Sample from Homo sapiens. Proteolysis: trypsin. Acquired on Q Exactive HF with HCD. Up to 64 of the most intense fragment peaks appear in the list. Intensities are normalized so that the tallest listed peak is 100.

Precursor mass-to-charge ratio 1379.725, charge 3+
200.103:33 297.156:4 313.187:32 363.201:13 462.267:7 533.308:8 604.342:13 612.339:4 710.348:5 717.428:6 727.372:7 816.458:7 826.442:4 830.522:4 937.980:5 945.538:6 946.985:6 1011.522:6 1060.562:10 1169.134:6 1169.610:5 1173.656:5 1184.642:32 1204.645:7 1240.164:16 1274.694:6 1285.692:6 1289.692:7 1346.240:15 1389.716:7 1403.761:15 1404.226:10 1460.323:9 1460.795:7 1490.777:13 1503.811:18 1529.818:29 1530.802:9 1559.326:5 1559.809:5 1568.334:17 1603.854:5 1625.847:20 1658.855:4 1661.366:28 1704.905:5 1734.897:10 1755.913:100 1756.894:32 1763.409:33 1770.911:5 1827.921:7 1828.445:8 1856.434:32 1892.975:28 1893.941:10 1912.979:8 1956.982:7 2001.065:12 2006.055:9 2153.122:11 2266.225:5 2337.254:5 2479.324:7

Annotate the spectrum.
{"y11": 1184.642, "y12": 1285.692, "y14": 1529.818, "y16": 1755.913, "y17": 1892.975, "y17^2+": 946.985, "y18": 2006.055, "y19": 2153.122, "y20": 2266.225, "y21": 2337.254, "y21^2+": 1169.134, "y22^2+": 1204.645, "y24^2+": 1289.692, "y25^2+": 1346.240, "y26^2+": 1403.761, "y28^2+": 1503.811, "y29^2+": 1568.334, "y30^2+": 1625.847, "y32^2+": 1734.897, "y33^2+": 1763.409, "y34^2+": 1827.921, "y35^2+": 1856.434, "y36^2+": 1912.979, "b2": 200.103, "b3": 313.187, "b6": 612.339, "b16": 1658.855, "b24": 2479.324, "b24^2+": 1240.164, "b32^2+": 1661.366, "y17-18^2+": 937.980, "y29-18^2+": 1559.326, "y29-17^2+": 1559.809}

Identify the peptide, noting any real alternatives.
AQLLGEGFADESLDLVAAALFLHPEPFTPPSSPQVGFLR
Estimated probability: 99%

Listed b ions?
b2, b3, b6, b16, b24 and b32.